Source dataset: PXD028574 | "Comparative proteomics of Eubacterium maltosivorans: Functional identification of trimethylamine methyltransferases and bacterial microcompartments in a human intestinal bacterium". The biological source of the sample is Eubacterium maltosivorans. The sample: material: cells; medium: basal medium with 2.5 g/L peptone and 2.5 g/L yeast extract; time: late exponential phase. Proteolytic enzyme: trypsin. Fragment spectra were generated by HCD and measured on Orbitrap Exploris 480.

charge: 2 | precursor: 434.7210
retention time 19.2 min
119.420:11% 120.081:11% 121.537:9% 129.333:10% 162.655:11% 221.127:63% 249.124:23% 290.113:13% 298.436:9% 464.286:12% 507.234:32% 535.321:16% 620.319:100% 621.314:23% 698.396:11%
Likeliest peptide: TFLNMSR
Posterior probability: 90%
Modified residues: none
Elemental formula: C37H61N11O11S
Precursor error: +0.2 ppm
Share of listed intensity explained: 65%
Backbone bonds with an ion: 2 of 6
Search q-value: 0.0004
Measured neutral mass: 867.427 Da
Order not fixed by the main ion series: T1-F2, N4-R7
Annotation:
- 620.32: y5+
- 221.13: a2+
- 507.23: y4+
- 249.12: b2+
- 120.08: imm. F